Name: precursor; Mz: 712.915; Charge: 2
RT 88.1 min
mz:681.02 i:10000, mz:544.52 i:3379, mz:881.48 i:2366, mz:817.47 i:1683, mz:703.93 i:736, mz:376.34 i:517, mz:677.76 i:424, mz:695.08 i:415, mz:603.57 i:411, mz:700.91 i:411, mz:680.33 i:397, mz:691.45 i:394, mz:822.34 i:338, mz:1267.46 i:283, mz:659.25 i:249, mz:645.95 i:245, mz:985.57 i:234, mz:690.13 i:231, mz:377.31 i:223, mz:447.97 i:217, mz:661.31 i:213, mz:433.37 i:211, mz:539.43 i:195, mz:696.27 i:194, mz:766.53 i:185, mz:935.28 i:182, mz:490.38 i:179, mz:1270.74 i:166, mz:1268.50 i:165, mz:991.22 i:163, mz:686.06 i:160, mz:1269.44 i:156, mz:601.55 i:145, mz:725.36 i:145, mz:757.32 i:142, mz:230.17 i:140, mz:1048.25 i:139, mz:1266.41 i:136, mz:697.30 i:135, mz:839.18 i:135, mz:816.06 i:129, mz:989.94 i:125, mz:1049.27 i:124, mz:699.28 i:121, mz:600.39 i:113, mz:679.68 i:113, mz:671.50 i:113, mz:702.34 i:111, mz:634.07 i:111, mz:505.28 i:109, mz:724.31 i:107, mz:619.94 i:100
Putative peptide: (+229.16)-M(+15.99)LIYDPAK(+229.16)
ID confidence: 99%
Molecular formula: C60[13C]8H111N11[15N]2O17S | Bond coverage: 3 of 7 | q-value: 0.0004 | Species: Homo sapiens | Precursor neutral mass: 1423.815 Da
Annotation: 544.52 -> y3; 881.48 -> b5; 703.93 -> p-H2O^2; 376.34 -> y1; 603.57 -> b3; 822.34 -> y5

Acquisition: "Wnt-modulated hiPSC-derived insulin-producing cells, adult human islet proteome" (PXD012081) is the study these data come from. The sample was taken from Homo sapiens. Recorded for this sample: run type: fraction series; material: hiPSC-derived pancreatic endocrine cells and adult pancreatic islets (mixed in TMT pool); extract: basic pH reversed-phase peptide fraction. Peptides were generated by digestion with trypsin. Mass spectrometer: Orbitrap Fusion. Fragmentation method: CID. Fragment m/z values are accurate only to about 0.5.